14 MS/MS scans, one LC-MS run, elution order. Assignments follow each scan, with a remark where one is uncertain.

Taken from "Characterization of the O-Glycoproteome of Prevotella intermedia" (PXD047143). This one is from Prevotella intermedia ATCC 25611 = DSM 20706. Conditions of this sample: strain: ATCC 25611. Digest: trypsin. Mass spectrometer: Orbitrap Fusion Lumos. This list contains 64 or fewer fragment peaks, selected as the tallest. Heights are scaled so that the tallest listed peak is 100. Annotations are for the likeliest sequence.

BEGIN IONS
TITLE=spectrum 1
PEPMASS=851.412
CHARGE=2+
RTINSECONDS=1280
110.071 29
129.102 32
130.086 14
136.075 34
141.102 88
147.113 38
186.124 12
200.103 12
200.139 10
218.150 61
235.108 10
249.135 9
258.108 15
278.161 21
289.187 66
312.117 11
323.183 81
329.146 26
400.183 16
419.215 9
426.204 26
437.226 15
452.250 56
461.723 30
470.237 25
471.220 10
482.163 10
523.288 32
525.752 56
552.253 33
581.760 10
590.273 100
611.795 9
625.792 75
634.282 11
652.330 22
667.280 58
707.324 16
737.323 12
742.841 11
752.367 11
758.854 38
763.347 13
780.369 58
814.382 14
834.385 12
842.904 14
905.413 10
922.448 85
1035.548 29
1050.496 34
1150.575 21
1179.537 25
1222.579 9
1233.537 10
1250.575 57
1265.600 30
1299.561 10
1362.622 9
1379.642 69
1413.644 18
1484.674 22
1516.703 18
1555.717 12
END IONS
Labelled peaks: none
Proposed peptides: no confident match

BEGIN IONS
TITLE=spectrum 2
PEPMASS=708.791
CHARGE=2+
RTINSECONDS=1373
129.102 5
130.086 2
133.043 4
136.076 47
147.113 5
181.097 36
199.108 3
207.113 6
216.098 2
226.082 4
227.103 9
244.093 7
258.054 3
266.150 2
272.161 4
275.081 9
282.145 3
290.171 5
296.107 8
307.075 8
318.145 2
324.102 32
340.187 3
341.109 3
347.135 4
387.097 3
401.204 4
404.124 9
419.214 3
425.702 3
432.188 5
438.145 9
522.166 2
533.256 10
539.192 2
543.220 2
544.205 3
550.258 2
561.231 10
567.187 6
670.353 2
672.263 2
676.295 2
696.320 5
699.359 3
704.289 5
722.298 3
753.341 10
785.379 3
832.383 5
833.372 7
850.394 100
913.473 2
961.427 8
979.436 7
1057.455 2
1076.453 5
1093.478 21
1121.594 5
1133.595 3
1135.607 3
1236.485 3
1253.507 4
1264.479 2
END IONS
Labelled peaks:
147.113 y1 +K
290.171 y2 +E(me)
419.214 y3 +E
533.256 y4 +N
696.320 y5 +Y
753.341 y6 +G
850.394 y7 +P
425.702 y7 2+
979.436 y8 +E
1093.478 y9 +N
1253.507 y10 +C(cam)
324.102 b2 +YC(cam)
438.145 b3 +N
567.187 b4 +E
129.102 y1-H2O
130.086 y1-NH3
272.161 y2-H2O
401.204 y3-H2O
832.383 y7-H2O
833.372 y7-NH3
961.427 y8-H2O
1076.453 y9-NH3
1236.485 y10-NH3
296.107 a2
539.192 a4
199.108 internal-EP-CO
216.098 internal-NE-CO
226.082 internal-NE-H2O
227.103 internal-EP
244.093 internal-NE
275.081 internal-C(cam)N
318.145 internal-PGY
404.124 internal-C(cam)NE
432.188 internal-PGYN
561.231 internal-PGYNE
704.289 internal-PGYNEE(me)
133.043 imm. C(cam)
136.076 imm. Y
Proposed peptides: {"YC(cam)NEPGYNEE(me)K": "90%"}
Modifications: carbamidomethylation on C2 and methylation on E10
Bond coverage: 10 of 10

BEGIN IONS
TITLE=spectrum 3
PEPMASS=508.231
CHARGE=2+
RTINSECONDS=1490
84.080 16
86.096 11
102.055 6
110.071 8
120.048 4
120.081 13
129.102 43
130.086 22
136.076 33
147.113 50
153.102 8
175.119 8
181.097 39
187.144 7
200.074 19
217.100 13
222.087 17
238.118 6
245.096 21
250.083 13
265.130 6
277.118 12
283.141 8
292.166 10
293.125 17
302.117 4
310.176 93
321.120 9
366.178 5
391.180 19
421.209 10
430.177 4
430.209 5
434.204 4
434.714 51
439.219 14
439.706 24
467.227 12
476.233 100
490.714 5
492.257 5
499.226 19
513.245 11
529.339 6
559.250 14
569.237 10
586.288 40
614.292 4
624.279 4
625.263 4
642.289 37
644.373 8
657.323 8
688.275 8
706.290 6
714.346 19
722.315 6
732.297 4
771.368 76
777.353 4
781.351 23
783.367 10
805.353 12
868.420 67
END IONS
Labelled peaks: none
Proposed peptides: no peptide assigned

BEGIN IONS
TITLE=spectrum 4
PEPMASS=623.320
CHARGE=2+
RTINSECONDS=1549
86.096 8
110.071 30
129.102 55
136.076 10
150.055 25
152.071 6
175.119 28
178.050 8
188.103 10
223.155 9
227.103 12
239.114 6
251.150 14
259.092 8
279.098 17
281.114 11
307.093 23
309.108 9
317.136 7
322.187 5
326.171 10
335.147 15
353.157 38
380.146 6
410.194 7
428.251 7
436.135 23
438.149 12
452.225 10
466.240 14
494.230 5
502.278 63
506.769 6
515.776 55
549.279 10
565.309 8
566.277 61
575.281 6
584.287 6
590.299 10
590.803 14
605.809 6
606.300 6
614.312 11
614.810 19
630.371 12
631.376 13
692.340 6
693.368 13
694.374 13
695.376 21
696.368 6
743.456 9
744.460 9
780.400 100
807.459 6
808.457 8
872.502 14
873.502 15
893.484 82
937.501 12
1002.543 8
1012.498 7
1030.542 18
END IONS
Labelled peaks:
175.119 y1 +R
452.225 y3 +SW(kyn)
565.309 y4 +L
693.368 y5 +Q
780.400 y6 +S
893.484 y7 +L
1030.542 y8 +H
515.776 y8 2+
353.157 b3 +NTH
466.240 b4 +L
506.769 y8-H2O 2+
335.147 b3-H2O
188.103 a2
614.312 parent-H2O 2+
614.810 parent-NH3 2+
223.155 internal-HL-CO
239.114 internal-TH
251.150 internal-HL
86.096 imm. L/I
110.071 imm. H
Proposed peptides: {"NTHLSQLSW(kyn)R": "90%"}
Modifications: oxidation to kynurenine on W9
Bond coverage: 7 of 9

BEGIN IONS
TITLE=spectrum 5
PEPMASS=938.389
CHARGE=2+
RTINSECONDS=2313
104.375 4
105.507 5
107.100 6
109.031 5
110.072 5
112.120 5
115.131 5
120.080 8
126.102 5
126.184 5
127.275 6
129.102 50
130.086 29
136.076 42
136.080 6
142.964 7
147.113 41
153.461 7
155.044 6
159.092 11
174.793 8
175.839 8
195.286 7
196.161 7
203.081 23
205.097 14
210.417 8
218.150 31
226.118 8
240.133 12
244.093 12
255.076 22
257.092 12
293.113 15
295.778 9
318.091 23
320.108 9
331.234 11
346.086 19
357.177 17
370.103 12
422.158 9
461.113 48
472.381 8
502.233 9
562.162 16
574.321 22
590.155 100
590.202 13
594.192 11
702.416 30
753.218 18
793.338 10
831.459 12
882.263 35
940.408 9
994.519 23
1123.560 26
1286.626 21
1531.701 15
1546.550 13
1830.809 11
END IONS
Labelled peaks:
147.113 y1 +K
218.150 y2 +A
331.234 y3 +I
574.321 y5 +NE
702.416 y6 +K
831.459 y7 +E
994.519 y8 +Y
1123.560 y9 +E
1286.626 y10 +Y
461.113 b3 +YC(cam)D(na)
590.155 b4 +E
753.218 b5 +Y
882.263 b6 +E
129.102 y1-H2O
130.086 y1-NH3
562.162 a4
244.093 internal-NE
293.113 internal-EY
357.177 internal-NEI
422.158 internal-EYE
136.076 imm. Y
Proposed peptides: {"YC(cam)DEYEYEKNEIAK, carrying a sodium ion in place of a proton (+21.982 Da) at an undetermined site": "90%"}

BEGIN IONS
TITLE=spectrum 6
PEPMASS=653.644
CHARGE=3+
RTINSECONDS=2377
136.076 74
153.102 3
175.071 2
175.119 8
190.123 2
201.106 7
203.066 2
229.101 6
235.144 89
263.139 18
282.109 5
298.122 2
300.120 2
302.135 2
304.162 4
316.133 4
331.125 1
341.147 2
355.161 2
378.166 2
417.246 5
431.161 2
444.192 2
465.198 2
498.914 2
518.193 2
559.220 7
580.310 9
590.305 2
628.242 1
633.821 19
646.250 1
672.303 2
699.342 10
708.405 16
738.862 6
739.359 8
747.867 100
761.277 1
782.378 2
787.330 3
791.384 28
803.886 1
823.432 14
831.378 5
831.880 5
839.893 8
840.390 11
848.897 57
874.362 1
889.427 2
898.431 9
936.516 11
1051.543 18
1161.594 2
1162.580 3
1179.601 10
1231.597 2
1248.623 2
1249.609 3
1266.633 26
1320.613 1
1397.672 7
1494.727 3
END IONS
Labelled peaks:
175.119 y1 +R
304.162 y2 +E
417.246 y3 +I
580.310 y4 +Y
708.405 y5 +K
823.432 y6 +D
936.516 y7 +I
1051.543 y8 +D
1179.601 y9 +Q
590.305 y9 2+
1266.633 y10 +S
633.821 y10 2+
1397.672 y11 +M
699.342 y11 2+
1494.727 y12 +P
747.867 y12 2+
791.384 y13 2+ +S
848.897 y14 2+ +N(deam)
898.431 y15 2+ +V
263.139 b2 +YV
378.166 b3 +N(deam)
465.198 b4 +S
1161.594 y9-H2O
1162.580 y9-NH3
1248.623 y10-H2O
1249.609 y10-NH3
738.862 y12-H2O 2+
739.359 y12-NH3 2+
782.378 y13-H2O 2+
839.893 y14-H2O 2+
840.390 y14-NH3 2+
889.427 y15-H2O 2+
235.144 a2
175.071 internal-N(deam)S-CO
201.106 internal-PM-CO
203.066 internal-N(deam)S
229.101 internal-PM
282.109 internal-N(deam)SP-H2O
298.122 internal-SPM-H2O
300.120 internal-N(deam)SP
302.135 internal-VN(deam)S
316.133 internal-SPM
331.125 internal-SQD
431.161 internal-N(deam)SPM
444.192 internal-PMSQ
559.220 internal-PMSQD
672.303 internal-PMSQDI
136.076 imm. Y
Proposed peptides: {"YVN(deam)SPMSQDIDKYIER": "99%"}
Modifications: deamidation on N3
Bond coverage: 15 of 15

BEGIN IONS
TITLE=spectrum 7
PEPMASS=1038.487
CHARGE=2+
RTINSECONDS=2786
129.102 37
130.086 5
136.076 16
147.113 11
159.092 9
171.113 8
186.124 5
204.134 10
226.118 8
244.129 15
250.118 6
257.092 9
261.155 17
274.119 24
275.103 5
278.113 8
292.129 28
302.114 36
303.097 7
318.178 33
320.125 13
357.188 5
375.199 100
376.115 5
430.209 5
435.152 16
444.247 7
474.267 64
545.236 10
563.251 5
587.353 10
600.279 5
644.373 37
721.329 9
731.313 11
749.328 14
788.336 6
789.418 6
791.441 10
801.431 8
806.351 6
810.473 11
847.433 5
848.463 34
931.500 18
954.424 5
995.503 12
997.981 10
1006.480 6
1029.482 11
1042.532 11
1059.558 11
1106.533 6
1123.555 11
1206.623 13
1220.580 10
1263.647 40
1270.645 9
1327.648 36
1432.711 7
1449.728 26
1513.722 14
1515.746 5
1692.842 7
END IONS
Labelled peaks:
147.113 y1 +K
204.134 y2 +G
261.155 y3 +G
318.178 y4 +G
375.199 y5 +G
474.267 y6 +V
587.353 y7 +I
644.373 y8 +G
791.441 y9 +F
848.463 y10 +G
995.503 y11 +M(ox)
1123.555 y12 +Q
1327.648 y14 +GF
1513.722 y15 +W
320.125 b2 +(ac)-NY
435.152 b3 +D
563.251 b4 +K
749.328 b5 +W
806.351 b6 +G
129.102 y1-H2O
130.086 y1-NH3
186.124 y2-H2O
244.129 y3-NH3
931.500 y11-CH4SO
1059.558 y12-CH4SO
1106.533 y12-NH3
1206.623 y13-CH4SO
1263.647 y14-CH4SO
1449.728 y15-CH4SO
1692.842 y17-CH4SO
302.114 b2-H2O
303.097 b2-NH3
545.236 b4-H2O
731.313 b5-H2O
788.336 b6-H2O
292.129 a2
721.329 a5
1029.482 parent-H2O 2+
171.113 internal-GI
430.209 internal-DKW
136.076 imm. Y
159.092 imm. W
Proposed peptides: {"(ac)-NYDKWGFQM(ox)GFGIVGGGGK": "90%"}
Modifications: acetylation on the N-terminus and oxidation on M9
Bond coverage: 17 of 18

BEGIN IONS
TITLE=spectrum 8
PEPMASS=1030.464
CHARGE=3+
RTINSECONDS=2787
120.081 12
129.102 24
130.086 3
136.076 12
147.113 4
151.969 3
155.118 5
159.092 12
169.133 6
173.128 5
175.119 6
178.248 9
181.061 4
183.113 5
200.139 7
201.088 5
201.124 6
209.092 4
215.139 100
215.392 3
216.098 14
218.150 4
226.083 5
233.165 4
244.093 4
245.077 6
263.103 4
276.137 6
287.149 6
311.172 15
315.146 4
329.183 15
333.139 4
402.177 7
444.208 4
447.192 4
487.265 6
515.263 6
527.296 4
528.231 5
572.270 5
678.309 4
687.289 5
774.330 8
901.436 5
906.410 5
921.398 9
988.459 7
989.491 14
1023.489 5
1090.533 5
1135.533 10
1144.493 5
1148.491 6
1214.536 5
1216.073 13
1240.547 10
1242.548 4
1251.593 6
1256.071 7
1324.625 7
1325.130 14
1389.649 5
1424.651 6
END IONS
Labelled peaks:
215.139 y2 +PV
901.436 y8
988.459 y9 +S
1135.533 y10 +F
201.124 b2 +LS
329.183 b3 +Q
515.263 b4 +W
906.410 b7 +FDE
183.113 b2-H2O
311.172 b3-H2O
1242.548 b21-H2O 2+
173.128 a2
487.265 a4
402.177 internal-SQW
444.208 internal-DKAE
120.081 imm. F
159.092 imm. W
Proposed peptides: {"LSQWFDEDEM(ox)KATENLFSDKAEDQPV with an M+1 precursor": "85%"}
Modifications: oxidation on M10
Bond coverage: 8 of 25

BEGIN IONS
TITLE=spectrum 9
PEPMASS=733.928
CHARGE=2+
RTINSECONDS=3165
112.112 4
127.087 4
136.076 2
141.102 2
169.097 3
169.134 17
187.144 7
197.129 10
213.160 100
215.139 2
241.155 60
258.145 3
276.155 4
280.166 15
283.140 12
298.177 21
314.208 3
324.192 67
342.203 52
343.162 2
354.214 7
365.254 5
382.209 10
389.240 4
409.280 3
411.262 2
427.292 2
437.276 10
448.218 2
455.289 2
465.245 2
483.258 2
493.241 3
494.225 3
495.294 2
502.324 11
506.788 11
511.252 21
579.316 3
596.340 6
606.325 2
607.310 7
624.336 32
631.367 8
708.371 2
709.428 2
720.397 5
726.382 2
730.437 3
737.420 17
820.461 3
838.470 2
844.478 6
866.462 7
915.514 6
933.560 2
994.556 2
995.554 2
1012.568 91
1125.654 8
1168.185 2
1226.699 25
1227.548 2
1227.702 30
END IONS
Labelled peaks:
276.155 y2 +EK
389.240 y3 +I
502.324 y4 +L
631.367 y5 +E
730.437 y6 +V
844.478 y7 +N
915.514 y8 +A
1012.568 y9 +P
506.788 y9 2+
1125.654 y10 +I
1226.699 y11 +T
241.155 b2 +(+26)-TI
342.203 b3 +T
455.289 b4 +I
737.420 b7 +PAN
258.145 y2-H2O
994.556 y9-H2O
324.192 b3-H2O
437.276 b4-H2O
720.397 b7-NH3
213.160 a2
314.208 a3
427.292 a4
709.428 a7
141.102 internal-PA-CO
169.097 internal-PA
187.144 internal-IT-CO
197.129 internal-IT-H2O
215.139 internal-IT
283.140 internal-PAN
343.162 internal-NVE
382.209 internal-PANV
511.252 internal-PANVE
624.336 internal-PANVEL
995.554 y9-H2O M+1
1227.702 y11 M+1
Proposed peptides: {"(+26)-TITIPANVELIEK": "85%"}
Modifications: an acetaldehyde adduct on the N-terminus
Bond coverage: 10 of 12
Source protein: Uncharacterized protein (CUB97_08005, A0A2D3M5J7)
Organism: Prevotella intermedia

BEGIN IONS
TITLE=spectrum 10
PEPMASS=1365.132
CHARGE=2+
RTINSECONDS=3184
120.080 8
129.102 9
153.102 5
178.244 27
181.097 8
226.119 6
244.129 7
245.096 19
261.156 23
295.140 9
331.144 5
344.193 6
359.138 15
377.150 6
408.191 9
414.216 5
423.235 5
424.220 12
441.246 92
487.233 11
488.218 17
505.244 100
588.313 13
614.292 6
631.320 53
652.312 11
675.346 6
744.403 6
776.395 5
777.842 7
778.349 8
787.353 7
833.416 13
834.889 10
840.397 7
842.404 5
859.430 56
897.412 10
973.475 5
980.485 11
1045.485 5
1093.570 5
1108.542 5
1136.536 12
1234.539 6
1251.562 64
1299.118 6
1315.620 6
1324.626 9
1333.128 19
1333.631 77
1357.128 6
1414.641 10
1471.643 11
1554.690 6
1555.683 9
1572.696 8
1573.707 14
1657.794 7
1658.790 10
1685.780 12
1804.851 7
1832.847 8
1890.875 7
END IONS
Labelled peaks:
261.156 y2 +NK
408.191 y3 +M(ox)
505.244 y4 +P
652.312 y5 +F
840.397 y7 +TS
897.412 y8 +G
631.320 b5
744.403 b6 +L
859.430 b7 +D
973.475 b8 +N
1136.536 b9 +Y
1251.562 b10 +D
1471.643 b12 +YG
1572.696 b13 +T
1685.780 b14 +L
1832.847 b15 +F
129.102 y1-H2O
244.129 y2-NH3
344.193 y3-CH4SO
441.246 y4-CH4SO
487.233 y4-H2O
488.218 y4-NH3
588.313 y5-CH4SO
675.346 y6-CH4SO
776.395 y7-CH4SO
833.416 y8-CH4SO
980.485 y9-CH4SO
1093.570 y10-CH4SO
614.292 b5-NH3
842.404 b7-NH3
1234.539 b10-NH3
1554.690 b13-H2O
777.842 b13-H2O 2+
1108.542 a9
1657.794 a14
1804.851 a15
1333.128 parent-CH4SO 2+
245.096 internal-PM(ox)
359.138 internal-PM(ox)N
120.080 imm. F
778.349 b13-H2O 2+ M+1
1555.683 b13-H2O M+1
1573.707 b13 M+1
1658.790 a14 M+1
Proposed peptides: {"(+26)-RGYLDLDNYDYGTLFGTSFPM(ox)NK": "65%"}

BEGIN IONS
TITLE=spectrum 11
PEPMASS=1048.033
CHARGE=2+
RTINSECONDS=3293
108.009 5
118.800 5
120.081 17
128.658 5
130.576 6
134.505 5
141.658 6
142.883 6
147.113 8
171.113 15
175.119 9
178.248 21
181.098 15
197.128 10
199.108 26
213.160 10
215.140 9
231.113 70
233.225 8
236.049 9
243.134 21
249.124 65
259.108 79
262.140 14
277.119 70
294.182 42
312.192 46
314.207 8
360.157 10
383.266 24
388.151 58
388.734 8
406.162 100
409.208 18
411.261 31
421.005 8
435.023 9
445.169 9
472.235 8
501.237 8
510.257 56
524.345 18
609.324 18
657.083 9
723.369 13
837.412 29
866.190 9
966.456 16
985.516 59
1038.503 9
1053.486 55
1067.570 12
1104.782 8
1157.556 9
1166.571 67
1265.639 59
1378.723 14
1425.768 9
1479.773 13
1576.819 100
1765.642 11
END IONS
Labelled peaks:
147.113 y1 +K
262.140 y2 +D
409.208 y3 +F
510.257 y4 +T
609.324 y5 +V
723.369 y6 +N
837.412 y7 +N
966.456 y8 +E
1053.486 y9 +S
1166.571 y10 +L
1265.639 y11 +V
1378.723 y12 +L
1479.773 y13 +T
1576.819 y14 +P
277.119 b2 +EF
406.162 b3 +E
259.108 b2-H2O
388.151 b3-H2O
501.237 b4-H2O
249.124 a2
171.113 internal-PT-CO
181.098 internal-PT-H2O
197.128 internal-TL-H2O
199.108 internal-PT
213.160 internal-LV
215.140 internal-TL
243.134 internal-EL
294.182 internal-LPT-H2O
312.192 internal-LPT
314.207 internal-TLV
411.261 internal-PTLV
445.169 internal-SENN
524.345 internal-PTLVL
120.081 imm. F
Proposed peptides: {"EFELPTLVLSENNVTFDK": "99%"}
Modifications: none
Bond coverage: 16 of 17
Peptide ends: one end was not made by the enzyme

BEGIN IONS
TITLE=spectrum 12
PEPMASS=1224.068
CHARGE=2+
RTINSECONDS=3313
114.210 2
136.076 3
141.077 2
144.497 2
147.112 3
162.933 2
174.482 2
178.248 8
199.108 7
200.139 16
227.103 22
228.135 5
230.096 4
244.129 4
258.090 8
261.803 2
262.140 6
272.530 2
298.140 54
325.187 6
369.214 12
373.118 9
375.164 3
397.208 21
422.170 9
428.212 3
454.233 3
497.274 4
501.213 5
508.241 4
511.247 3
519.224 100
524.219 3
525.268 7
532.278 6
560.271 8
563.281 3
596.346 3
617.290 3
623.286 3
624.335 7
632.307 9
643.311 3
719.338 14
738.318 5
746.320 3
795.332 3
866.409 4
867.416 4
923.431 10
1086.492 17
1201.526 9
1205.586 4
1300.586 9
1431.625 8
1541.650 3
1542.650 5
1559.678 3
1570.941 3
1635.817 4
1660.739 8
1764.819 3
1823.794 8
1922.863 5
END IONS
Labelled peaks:
147.112 y1 +K
262.140 y2 +D
422.170 y3 +C(cam)
519.224 y4 +P
632.307 y5 +L
719.338 y6 +S
866.409 y7 +F
923.431 y8 +G
1086.492 y9 +Y
1201.526 y10 +D
1300.586 y11 +V
1431.625 y12 +M
1559.678 y13 +Q
1660.739 y14 +T
1823.794 y15 +Y
1922.863 y16 +V
228.135 b2 +NL
325.187 b3 +P
454.233 b4 +E
525.268 b5 +A
624.335 b6 +V
244.129 y2-H2O
501.213 y4-H2O
1542.650 y13-NH3
508.241 b5-NH3
200.139 a2
497.274 a5
199.108 internal-PE-CO
227.103 internal-PE
230.096 internal-PC(cam)-CO
258.090 internal-PC(cam)
298.140 internal-PEA
373.118 internal-PC(cam)D
397.208 internal-PEAV
524.219 internal-YTQM
560.271 internal-PEAVY
136.076 imm. Y
867.416 y7 M+1
Proposed peptides: {"NLPEAVYTQMVDYGFSLPC(cam)DK": "99%"}
Modifications: carbamidomethylation on C19
Bond coverage: 19 of 20
Peptide ends: one end was not made by the enzyme

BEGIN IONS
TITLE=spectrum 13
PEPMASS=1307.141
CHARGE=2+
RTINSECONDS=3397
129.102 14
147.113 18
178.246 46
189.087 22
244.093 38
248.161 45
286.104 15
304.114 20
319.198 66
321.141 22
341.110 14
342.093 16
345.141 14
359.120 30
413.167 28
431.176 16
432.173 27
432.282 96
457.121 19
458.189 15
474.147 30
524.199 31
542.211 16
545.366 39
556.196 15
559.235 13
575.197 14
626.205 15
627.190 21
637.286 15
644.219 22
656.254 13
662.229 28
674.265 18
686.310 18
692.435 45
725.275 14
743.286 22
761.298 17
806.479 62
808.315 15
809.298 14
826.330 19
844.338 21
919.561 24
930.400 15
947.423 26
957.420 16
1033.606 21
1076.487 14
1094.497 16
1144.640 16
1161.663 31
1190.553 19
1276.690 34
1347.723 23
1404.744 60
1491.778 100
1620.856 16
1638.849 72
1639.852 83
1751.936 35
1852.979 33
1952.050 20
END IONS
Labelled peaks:
147.113 y1 +K
248.161 y2 +T
319.198 y3 +A
432.282 y4 +L
545.366 y5 +I
692.435 y6 +F
806.479 y7 +N
919.561 y8 +L
1033.606 y9 +N
1161.663 y10 +Q
1276.690 y11 +D
1347.723 y12 +A
1404.744 y13 +G
1491.778 y14 +S
1638.849 y15 +F
1751.936 y16 +L
1852.979 y17 +T
1952.050 y18 +V
189.087 b2 +ST
304.114 b3 +D
432.173 b4 +Q
662.229 b6 +N(deam)D
761.298 b7 +V
129.102 y1-H2O
1144.640 y10-NH3
286.104 b3-H2O
644.219 b6-H2O
743.286 b7-H2O
844.338 b8-H2O
957.420 b9-H2O
244.093 internal-DQ
345.141 internal-TDQ
359.120 internal-DQN(deam)
431.176 internal-N(deam)DVT
458.189 internal-QN(deam)DV
474.147 internal-DQN(deam)D
1639.852 y15 M+1
Proposed peptides: {"STDQN(deam)DVTLFSGADQNLNFILATK": "95%"}
Modifications: deamidation on N5
Bond coverage: 21 of 23
Source protein: Membrane protein insertase YidC (yidC, A0A2D3L8E2)
Organism: Prevotella intermedia

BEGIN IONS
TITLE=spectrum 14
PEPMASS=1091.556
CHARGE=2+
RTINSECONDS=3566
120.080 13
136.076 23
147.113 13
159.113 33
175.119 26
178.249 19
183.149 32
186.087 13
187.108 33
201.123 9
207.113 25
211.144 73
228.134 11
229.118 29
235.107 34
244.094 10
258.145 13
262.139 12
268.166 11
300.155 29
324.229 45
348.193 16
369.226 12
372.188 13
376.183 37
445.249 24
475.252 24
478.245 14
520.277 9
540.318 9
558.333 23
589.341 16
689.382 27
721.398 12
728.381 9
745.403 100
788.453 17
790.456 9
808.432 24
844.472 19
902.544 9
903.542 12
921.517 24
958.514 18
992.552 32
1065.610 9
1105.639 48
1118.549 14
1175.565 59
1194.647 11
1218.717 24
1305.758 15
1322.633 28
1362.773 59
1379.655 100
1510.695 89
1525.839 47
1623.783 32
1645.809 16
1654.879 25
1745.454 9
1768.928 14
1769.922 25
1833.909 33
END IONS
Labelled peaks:
175.119 y1 +R
478.245 y4 +MAT
745.403 y7 +PAV
844.472 y8 +V
958.514 y9 +N
1118.549 y10 +C(cam)
1175.565 y11 +G
1322.633 y12 +F
1379.655 y13 +G
1510.695 y14 +M
1623.783 y15 +I
1833.909 y17 +PL
235.107 b2 +SF
348.193 b3 +I
445.249 b4 +P
558.333 b5 +L
728.381 y7-NH3
540.318 b5-H2O
207.113 a2
183.149 internal-IP-CO
211.144 internal-IP
268.166 internal-VPA
324.229 internal-IPL
120.080 imm. F
Proposed peptides: {"SFIPLIMGFGC(cam)NVPAVMATR with an M+1 precursor": "99%"}
Modifications: carbamidomethylation on C11
Bond coverage: 14 of 19